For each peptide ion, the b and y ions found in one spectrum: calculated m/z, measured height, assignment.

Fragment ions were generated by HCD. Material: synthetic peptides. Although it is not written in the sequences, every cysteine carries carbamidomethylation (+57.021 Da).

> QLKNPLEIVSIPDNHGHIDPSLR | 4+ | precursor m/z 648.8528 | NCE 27
291.174 [4] [b5++]
412.237 [16] [b7++]
453.225 [6] [y12+++]
468.779 [16] [b8++]
472.288 [33] [y4]
518.313 [4] [b9++]
552.953 [2] [y15+++]
561.830 [4] [b10++]
573.294 [4] [y10++]
679.334 [100] [y12++]
735.876 [10] [y13++]
779.392 [55] [y14++]
823.467 [14] [b7]
828.926 [20] [y15++]
885.468 [6] [y16++]
894.479 [2] [y8]
936.551 [4] [b8]
949.990 [6] [y17++]

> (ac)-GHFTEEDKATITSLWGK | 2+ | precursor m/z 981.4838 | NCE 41
147.113 [10] [y1]
204.134 [23] [y2]
237.098 [100] [b2]
384.167 [34] [b3]
390.214 [20] [y3]
485.214 [12] [b4]
503.298 [2] [y4]
590.330 [2] [y5]
614.257 [7] [b5]
691.377 [3] [y6]
743.299 [7] [b6]
858.326 [11] [b7]
986.421 [1] [b8]
1158.506 [1] [b10]

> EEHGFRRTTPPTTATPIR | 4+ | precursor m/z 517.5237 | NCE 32
175.119 [12] [y1]
193.132 [20] [y3++]
243.655 [7] [y4++]
288.203 [7] [y2]
372.184 [2] [b9+++]
385.256 [100] [y3]
404.535 [4] [b10+++]
436.886 [2] [b11+++]
470.569 [2] [b12+++]
486.303 [41] [y4]
507.249 [6] [b8++]
557.341 [30] [y5]
557.773 [10] [b9++]
561.613 [2] [b15+++]
603.667 [3] [y16+++]
658.388 [18] [y6]
705.350 [17] [b12++]
755.873 [18] [b13++]
759.436 [3] [y7]
791.392 [19] [b14++]
841.916 [1] [b15++]

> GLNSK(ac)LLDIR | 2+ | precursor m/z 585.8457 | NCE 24
171.113 [30] [b2]
175.119 [25] [y1]
285.156 [21] [b3]
288.203 [82] [y2]
372.188 [22] [b4]
400.255 [4] [y6++]
403.230 [73] [y3]
443.771 [10] [y7++]
500.793 [93] [y8++]
516.314 [65] [y4]
542.293 [17] [b5]
557.335 [7] [y9++]
629.398 [100] [y5]
655.377 [18] [b6]
768.461 [16] [b7]
799.504 [41] [y6]
883.488 [13] [b8]
886.536 [70] [y7]
996.572 [6] [b9]
1000.579 [49] [y8]

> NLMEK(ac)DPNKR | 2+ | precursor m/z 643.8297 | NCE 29
175.119 [16] [y1]
228.134 [55] [b2]
359.175 [23] [b3]
400.225 [8] [y6++]
464.746 [12] [y7++]
488.217 [10] [b4]
514.310 [100] [y4]
530.266 [96] [y8++]
586.808 [31] [y9++]
629.337 [31] [y5]
773.350 [11] [b6]
799.442 [42] [y6]
928.485 [77] [y7]
1059.525 [88] [y8]

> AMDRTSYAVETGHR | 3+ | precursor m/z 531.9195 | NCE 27
175.119 [8] [y1]
235.627 [8] [y4++]
300.148 [11] [y5++]
349.683 [19] [y6++]
369.199 [25] [y3]
385.201 [6] [y7++]
413.182 [8] [b7++]
448.700 [19] [b8++]
470.247 [64] [y4]
498.234 [8] [b9++]
562.756 [2] [b10++]
599.290 [100] [y5]
662.293 [11] [b6]
696.337 [23] [y12++]
698.358 [42] [y6]
761.857 [8] [y13++]
769.395 [13] [y7]
825.356 [34] [b7]
896.393 [89] [b8]
995.461 [21] [b9]
1124.504 [6] [b10]

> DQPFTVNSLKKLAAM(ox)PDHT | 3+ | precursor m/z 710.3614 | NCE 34
120.066 [6] [y1]
129.066 [17] [y2++]
244.093 [100] [b2]
257.124 [50] [y2]
341.146 [5] [b3]
372.151 [4] [y3]
469.204 [50] [y4]
500.250 [6] [y9++]
564.298 [3] [y10++]
616.240 [9] [y5]
664.356 [5] [y12++]
687.277 [13] [y6]
721.377 [13] [y13++]
758.314 [20] [y7]
770.911 [15] [y14++]
821.435 [37] [y15++]
871.398 [14] [y8]
894.969 [18] [y16++]
943.496 [49] [y17++]
999.493 [12] [y9]
1127.588 [8] [y10]
1240.672 [3] [y11]
1441.747 [3] [y13]